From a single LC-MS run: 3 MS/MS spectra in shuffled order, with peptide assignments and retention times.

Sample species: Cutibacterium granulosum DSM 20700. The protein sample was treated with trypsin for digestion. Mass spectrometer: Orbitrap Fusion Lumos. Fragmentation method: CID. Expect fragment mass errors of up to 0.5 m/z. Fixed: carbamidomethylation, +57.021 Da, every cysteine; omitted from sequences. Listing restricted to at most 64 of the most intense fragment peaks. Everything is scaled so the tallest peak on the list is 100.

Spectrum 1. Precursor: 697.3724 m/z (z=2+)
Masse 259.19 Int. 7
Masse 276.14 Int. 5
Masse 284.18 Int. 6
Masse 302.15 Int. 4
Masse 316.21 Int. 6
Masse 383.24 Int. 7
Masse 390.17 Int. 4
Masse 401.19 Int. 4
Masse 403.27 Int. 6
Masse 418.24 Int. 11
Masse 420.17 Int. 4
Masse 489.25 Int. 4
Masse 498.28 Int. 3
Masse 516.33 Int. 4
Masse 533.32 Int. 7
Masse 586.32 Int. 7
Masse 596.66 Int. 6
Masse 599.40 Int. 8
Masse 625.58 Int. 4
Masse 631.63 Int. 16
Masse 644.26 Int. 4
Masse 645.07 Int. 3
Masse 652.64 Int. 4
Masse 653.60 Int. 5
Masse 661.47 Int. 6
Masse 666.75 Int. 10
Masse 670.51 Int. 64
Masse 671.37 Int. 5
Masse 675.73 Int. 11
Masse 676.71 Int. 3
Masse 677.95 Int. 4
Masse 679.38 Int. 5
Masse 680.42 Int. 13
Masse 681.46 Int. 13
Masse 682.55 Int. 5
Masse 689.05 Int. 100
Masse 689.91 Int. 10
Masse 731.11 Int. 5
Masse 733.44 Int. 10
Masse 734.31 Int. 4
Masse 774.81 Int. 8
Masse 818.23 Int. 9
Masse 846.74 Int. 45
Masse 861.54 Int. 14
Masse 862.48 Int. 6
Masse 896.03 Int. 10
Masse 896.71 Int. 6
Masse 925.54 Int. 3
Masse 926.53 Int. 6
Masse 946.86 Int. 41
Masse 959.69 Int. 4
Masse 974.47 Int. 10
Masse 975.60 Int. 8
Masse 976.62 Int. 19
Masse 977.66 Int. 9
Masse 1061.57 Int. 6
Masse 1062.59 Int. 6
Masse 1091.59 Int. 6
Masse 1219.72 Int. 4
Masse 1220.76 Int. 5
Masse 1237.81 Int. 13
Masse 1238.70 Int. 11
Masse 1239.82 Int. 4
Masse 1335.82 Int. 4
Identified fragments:
y9 976.62
b7 861.54
y11 1237.81
b3 418.24
y11 13C 1238.70
b6 733.44
b8 974.47
y9 13C 977.66
b8 13C 975.60
y2-NH3 259.19
b5 586.32
y5 533.32
y4-NH3 403.27
b9 1061.57
y6 661.47
y3-NH3 316.21
y11-NH3 1220.76
y2 276.14
b3-NH3 401.19
y5-NH3 516.33
y4 420.17
b6 13C 734.31
b4-NH3 498.28
Best match: RFNPAFQLSGTR
Est. probability: 99%
Not ruled out: none
RT: 34.2 min

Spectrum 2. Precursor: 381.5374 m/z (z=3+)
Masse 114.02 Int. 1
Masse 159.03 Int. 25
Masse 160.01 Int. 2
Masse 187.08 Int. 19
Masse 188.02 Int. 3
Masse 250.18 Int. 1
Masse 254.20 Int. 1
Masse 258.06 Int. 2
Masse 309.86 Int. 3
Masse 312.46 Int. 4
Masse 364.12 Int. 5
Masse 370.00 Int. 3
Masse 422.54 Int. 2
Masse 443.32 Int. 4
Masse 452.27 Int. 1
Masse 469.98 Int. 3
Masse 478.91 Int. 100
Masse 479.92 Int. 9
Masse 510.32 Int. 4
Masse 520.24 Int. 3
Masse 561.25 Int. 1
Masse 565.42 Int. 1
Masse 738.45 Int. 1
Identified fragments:
y8++ 478.91
a2 159.03
b2 187.08
y4 510.32
y7++ 443.32
y5++ 312.46
b5 520.24
y8-H2O++ 469.98
y6++ 370.00
b3 258.06
y6 738.45
Best match: SVAFDLPTHR
Est. probability: 99%
Not ruled out: none
RT: 46.9 min

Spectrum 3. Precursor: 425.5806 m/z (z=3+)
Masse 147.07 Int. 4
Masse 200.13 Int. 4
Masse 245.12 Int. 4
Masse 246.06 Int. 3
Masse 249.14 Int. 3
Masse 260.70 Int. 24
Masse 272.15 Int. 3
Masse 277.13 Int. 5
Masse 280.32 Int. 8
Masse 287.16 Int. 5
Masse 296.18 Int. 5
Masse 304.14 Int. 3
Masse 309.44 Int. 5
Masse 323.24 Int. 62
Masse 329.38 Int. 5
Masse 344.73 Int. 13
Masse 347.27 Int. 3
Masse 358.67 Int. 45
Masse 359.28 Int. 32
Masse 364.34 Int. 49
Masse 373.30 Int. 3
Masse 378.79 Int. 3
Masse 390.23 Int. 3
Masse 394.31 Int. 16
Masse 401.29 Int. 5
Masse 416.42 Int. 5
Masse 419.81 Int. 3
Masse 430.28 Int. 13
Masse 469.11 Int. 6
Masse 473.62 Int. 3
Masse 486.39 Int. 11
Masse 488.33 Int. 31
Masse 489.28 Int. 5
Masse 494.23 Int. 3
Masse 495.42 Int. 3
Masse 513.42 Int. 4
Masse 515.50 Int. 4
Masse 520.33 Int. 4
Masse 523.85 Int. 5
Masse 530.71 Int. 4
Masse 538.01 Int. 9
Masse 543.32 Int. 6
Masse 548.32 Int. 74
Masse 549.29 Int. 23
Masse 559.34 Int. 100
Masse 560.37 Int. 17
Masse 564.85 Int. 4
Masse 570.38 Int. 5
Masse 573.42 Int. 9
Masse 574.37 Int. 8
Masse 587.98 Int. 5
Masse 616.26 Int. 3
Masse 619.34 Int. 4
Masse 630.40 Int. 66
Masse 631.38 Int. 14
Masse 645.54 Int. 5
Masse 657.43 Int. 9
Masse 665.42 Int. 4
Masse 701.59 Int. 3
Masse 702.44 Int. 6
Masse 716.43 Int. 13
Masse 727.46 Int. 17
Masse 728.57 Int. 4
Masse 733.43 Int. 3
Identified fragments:
y5 559.34
b4 548.32
y6 630.40
b5++ 323.24
y7++ 364.34
b6++ 358.67
y3 359.28
y4 488.33
b4 13C 549.29
y5 13C 560.37
y7 727.46
b7++ 394.31
y6 13C 631.38
b6 716.43
y9++ 486.39
y5++ 280.32
b2-NH3 287.16
y4 13C 489.28
b3 401.29
y7 13C 728.57
y1 147.07
b2 304.14
a3 373.30
Best match: FRPFPAAEIVK
Est. probability: 99%
Not ruled out: none
RT: 41.2 min